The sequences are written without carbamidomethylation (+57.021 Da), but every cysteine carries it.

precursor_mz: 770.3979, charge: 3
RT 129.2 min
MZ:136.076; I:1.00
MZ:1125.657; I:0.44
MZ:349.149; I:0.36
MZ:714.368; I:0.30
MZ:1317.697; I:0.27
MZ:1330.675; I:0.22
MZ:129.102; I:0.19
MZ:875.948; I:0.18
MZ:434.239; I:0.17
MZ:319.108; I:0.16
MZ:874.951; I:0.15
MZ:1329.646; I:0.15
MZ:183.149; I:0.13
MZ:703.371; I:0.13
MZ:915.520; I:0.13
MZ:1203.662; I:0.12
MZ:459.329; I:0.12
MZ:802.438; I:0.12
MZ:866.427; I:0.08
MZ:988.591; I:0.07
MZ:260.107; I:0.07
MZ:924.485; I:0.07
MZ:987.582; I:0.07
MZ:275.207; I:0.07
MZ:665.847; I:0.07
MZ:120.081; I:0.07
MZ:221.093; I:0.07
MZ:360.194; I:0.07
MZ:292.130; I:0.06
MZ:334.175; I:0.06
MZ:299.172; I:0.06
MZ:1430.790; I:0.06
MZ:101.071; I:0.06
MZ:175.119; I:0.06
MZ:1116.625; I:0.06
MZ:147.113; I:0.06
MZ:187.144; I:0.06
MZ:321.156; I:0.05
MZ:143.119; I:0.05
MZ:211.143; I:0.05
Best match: GAYGIVCSALNSETGE[+14.0157]QVAIKK (0.80)
Precursor neutral mass: 2308.172 Da
Fragment ions: 136.076 = immonium Y | 349.149 = b4 | 1317.697 = y12 | 129.102 = y1-H2O | 319.108 = int(CSA) | 874.951 = y16++ | 1203.662 = y11 | 459.329 = y4 | 866.427 = y16-NH3++ | 988.591 = y9 isotope | 260.107 = int(VC) | 924.485 = y17++ | 987.582 = y9 | 275.207 = y2 | 221.093 = int(YG) | 292.130 = b3 | 334.175 = int(YGI) | 299.172 = int(ALN) | 1430.790 = y13 | 101.071 = a2 | 1116.625 = y10 | 147.113 = y1 | 321.156 = a4

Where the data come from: Proteins were digested with trypsin. What were the spectra measured on? Q Exactive.